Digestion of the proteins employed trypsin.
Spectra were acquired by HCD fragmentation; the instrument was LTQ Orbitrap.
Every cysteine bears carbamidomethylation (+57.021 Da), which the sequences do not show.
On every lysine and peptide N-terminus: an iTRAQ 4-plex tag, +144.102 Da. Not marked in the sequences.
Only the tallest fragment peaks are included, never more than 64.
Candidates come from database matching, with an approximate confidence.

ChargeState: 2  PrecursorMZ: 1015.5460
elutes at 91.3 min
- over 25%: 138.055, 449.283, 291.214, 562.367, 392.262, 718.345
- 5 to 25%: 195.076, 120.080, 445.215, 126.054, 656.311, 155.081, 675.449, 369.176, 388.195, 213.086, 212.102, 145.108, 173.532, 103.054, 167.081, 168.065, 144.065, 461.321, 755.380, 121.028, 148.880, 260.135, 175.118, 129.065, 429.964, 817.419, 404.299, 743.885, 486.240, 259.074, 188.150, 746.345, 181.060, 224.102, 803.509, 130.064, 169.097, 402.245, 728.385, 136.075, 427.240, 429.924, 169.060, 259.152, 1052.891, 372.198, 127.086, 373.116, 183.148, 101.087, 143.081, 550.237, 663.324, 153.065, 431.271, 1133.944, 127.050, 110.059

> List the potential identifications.
DQGPNVCALQQILGTK (0.99)

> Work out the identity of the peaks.
449.283 is y3 | 291.214 is y1 | 562.367 is y4 | 392.262 is y2 | 445.215 is b3 | 656.311 is b5 | 675.449 is y5 | 388.195 is b2 | 145.108 is tag ion | 755.380 is b6 | 260.135 is b1 | 803.509 is y6 | 431.271 is y3-H2O

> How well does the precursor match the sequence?
The calculated m/z comes out at 1015.5508, for an error of -4.7 ppm.

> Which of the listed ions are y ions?
y1, y2, y3, y4, y5 and y6.

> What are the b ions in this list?
b1, b2, b3, b5 and b6.